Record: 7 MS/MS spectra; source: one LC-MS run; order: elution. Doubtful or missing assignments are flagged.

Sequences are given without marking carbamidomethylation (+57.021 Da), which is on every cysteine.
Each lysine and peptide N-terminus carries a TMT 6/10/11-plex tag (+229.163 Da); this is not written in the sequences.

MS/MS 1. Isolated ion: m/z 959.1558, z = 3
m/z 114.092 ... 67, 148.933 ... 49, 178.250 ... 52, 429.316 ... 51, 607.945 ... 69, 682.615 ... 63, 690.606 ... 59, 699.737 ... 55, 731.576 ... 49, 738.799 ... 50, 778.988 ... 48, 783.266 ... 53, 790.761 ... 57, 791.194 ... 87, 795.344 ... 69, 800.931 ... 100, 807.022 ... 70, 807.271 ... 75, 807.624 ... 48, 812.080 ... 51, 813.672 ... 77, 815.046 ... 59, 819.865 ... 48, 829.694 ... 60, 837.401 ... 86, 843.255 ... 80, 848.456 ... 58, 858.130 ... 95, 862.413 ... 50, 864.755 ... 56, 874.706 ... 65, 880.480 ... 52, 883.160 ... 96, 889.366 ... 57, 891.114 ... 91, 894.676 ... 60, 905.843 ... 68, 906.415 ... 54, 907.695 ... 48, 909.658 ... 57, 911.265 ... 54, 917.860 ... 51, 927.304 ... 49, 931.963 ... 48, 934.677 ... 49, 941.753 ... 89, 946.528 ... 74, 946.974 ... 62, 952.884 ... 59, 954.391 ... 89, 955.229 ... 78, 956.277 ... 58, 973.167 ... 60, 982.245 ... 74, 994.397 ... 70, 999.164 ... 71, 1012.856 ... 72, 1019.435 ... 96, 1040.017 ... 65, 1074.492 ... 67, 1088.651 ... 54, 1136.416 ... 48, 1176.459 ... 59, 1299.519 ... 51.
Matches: no reliable match

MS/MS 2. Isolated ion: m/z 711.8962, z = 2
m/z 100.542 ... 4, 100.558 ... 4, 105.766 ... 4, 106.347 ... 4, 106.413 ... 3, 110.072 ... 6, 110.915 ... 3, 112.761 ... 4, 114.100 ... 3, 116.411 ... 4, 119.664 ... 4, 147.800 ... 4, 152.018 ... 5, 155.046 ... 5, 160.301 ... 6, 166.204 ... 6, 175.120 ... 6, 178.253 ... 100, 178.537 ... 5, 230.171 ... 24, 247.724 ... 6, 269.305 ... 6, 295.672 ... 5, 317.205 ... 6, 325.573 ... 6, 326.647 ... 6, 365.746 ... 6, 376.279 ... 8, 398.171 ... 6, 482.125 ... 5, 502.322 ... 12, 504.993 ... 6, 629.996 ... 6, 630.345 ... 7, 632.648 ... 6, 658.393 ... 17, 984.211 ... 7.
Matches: unknown

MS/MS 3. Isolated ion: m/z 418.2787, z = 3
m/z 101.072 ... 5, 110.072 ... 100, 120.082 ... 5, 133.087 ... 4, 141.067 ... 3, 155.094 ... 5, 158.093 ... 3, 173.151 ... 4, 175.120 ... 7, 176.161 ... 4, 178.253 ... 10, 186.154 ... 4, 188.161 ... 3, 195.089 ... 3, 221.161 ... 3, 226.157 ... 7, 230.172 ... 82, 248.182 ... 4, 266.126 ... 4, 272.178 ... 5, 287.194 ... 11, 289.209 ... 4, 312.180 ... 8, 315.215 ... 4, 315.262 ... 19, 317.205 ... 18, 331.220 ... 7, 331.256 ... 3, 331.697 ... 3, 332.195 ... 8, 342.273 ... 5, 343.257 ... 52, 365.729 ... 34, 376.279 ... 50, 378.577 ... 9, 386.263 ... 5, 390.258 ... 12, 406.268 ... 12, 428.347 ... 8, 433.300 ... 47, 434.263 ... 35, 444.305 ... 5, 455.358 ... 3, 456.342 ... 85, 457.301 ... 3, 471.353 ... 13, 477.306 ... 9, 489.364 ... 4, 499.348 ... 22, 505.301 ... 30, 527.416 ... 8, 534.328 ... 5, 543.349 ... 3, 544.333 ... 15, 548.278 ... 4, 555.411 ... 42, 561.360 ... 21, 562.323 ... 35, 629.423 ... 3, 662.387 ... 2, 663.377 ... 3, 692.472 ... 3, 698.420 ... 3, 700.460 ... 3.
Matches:
1. ILVHQGK: fair, 75%
2. LIVHQGK: speculative, 20%
Ion assignments for the first candidate: 101.072 immonium Q; 110.072 immonium H; 230.172 whole tag; 266.126 internal-HQ; 315.262 a1; 343.257 b1; 376.279 y1; 428.347 a2; 433.300 y2; 456.342 b2; 527.416 a3; 543.349 y3-18; 544.333 y3-17; 555.411 b3; 561.360 y3; 692.472 b4; 698.420 y4

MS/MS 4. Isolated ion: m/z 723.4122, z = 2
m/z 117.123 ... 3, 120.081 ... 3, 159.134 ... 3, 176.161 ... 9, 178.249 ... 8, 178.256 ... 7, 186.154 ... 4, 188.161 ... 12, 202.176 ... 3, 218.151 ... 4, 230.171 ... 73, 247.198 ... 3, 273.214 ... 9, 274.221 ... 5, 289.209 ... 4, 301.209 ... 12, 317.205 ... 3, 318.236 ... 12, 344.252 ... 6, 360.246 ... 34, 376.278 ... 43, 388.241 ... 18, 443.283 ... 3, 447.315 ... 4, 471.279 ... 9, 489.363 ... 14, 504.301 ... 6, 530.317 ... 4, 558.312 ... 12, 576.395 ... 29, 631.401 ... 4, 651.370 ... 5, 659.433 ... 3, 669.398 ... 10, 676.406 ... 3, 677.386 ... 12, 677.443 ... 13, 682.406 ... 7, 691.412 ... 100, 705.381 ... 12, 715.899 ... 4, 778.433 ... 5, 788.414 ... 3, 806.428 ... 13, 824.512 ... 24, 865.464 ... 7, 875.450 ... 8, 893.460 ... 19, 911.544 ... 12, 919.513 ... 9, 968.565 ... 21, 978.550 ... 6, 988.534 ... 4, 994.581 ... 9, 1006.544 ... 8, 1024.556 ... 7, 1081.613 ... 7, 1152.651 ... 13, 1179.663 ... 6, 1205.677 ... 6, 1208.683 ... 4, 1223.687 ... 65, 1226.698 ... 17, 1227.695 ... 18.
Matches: unassigned

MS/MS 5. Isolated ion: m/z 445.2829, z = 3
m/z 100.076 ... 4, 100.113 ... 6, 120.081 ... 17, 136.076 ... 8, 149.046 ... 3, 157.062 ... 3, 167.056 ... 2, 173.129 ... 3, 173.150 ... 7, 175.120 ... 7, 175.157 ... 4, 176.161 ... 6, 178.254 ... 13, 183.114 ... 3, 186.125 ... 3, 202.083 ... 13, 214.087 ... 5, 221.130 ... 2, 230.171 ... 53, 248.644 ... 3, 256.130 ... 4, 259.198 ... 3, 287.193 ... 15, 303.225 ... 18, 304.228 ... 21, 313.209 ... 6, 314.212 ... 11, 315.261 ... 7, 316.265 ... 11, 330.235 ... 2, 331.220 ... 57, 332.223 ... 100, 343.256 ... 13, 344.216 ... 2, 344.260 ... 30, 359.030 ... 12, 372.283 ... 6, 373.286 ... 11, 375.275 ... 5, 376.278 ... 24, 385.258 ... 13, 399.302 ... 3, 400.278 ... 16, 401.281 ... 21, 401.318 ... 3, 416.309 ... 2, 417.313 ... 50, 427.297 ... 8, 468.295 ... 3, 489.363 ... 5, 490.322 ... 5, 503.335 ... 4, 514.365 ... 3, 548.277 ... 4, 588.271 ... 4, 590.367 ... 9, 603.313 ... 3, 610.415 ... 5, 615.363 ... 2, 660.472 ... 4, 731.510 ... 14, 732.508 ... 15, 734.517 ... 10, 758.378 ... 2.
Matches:
1. GLPLAYNK: fair, 70%
Ion assignments: 136.076 immonium Y; 230.171 whole tag; 259.198 a1; 287.193 b1; 372.283 a2; 376.278 y1; 400.278 b2; 490.322 y2; 610.415 b4

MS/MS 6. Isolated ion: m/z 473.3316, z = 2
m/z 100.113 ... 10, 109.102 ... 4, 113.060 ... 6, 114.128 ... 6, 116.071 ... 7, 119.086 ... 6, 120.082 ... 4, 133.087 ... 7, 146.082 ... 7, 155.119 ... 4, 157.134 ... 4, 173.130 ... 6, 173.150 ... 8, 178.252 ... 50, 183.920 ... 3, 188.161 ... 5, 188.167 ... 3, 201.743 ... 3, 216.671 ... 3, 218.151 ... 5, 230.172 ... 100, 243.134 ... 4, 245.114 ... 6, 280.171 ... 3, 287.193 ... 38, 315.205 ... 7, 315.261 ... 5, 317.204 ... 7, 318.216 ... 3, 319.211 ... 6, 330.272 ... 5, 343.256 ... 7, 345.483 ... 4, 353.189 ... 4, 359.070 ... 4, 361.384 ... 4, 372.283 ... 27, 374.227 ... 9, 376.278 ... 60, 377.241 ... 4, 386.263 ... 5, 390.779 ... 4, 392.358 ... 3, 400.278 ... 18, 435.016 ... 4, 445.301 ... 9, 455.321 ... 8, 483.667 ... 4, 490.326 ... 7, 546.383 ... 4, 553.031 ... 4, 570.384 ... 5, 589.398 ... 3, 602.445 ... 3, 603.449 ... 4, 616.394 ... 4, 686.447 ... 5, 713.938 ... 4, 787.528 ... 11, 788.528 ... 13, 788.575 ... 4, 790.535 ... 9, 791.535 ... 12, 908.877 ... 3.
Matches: unassigned

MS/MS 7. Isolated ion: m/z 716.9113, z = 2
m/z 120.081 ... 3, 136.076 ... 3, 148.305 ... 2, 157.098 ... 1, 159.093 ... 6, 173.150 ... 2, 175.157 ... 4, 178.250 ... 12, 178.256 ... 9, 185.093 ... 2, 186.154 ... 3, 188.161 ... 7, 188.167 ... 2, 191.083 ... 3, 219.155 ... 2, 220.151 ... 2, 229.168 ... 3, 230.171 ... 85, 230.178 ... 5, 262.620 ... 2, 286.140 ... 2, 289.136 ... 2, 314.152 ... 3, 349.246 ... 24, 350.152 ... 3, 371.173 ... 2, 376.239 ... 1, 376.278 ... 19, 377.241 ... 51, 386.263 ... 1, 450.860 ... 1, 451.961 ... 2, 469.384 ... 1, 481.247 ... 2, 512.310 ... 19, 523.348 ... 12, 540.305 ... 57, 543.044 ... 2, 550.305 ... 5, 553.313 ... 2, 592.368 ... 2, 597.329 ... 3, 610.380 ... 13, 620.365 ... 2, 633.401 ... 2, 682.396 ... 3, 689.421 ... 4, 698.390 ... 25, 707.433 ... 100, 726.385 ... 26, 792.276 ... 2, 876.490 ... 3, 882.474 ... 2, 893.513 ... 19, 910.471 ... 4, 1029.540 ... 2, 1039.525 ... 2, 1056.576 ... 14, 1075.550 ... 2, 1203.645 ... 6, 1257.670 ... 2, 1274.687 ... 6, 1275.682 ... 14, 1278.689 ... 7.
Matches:
1. FYWPSFK: good, 95%
Mods: only the fixed ones
Calculated mass: 1431.7957 Da
Mass error: +8.6 ppm
Explained intensity: 79%
Ion assignments: 120.081 immonium F; 136.076 immonium Y; 157.098 internal-PS-28; 159.093 immonium W; 185.093 internal-PS; 230.171 whole tag; 349.246 a1; 350.152 internal-YW; 371.173 internal-WPS; 376.278 y1; 377.241 b1; 512.310 a2; 523.348 y2; 540.305 b2; 592.368 y3-18; 610.380 y3; 689.421 y4-18; 698.390 a3; 707.433 y4; 726.385 b3; 876.490 y5-17; 882.474 a5; 893.513 y5; 910.471 b5; 1039.525 b6-18; 1056.576 y6

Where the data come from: Source species: Desulfitobacterium hafniense DCB-2. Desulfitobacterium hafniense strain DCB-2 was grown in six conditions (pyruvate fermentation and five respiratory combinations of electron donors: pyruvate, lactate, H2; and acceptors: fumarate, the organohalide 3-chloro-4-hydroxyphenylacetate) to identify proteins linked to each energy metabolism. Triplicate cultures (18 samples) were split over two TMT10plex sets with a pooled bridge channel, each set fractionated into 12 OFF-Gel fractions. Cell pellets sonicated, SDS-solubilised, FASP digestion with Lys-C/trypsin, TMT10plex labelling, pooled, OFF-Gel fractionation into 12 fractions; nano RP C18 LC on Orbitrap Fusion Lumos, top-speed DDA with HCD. The protein sample was treated with trypsin for digestion. The mass spectrometer used was Orbitrap Fusion Lumos, with HCD as the fragmentation method.